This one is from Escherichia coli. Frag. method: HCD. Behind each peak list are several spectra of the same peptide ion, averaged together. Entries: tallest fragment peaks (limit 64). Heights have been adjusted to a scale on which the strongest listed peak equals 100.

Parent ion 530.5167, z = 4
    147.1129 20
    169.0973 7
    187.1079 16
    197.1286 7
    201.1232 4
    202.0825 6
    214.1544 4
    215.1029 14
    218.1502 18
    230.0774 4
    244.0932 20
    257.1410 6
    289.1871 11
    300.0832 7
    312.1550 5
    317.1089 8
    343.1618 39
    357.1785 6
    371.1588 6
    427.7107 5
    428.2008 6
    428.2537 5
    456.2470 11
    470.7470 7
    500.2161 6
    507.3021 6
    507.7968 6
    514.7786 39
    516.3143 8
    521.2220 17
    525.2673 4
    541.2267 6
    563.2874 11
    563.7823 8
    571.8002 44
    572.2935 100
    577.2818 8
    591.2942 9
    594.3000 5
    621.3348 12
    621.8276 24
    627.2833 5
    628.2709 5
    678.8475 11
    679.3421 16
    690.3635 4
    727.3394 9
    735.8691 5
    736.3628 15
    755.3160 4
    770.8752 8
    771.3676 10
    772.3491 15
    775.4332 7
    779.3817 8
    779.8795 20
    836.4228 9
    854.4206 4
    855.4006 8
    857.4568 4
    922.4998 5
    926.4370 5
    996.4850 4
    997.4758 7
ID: VDQLSNDVNA(me3)M(ox)RSDVQAAK, 90%
Theoretical neutral mass: 2118.0375 Da
Bonds covered: 8 of 18
Protein match: Major outer membrane lipoprotein Lpp (lpp, P69776)
Stretches of unproven order: V1-D2, S5-D7, V8-D14, V15-Q16
Peak assignments:
m/z 147.1129: y1
m/z 187.1079: a2
m/z 201.1232: y2-NH3
m/z 215.1029: b2
m/z 218.1502: y2
m/z 289.1871: y3
m/z 317.1089: int SND
m/z 343.1618: b3
m/z 357.1785: int DQL
m/z 428.2537: a4
m/z 456.2470: b4
m/z 516.3143: y5
m/z 525.2673: b5-H2O
m/z 755.3160: b7-NH3
m/z 772.3491: b7
m/z 779.8795: y14-H2O 2+
m/z 857.4568: y8-NH3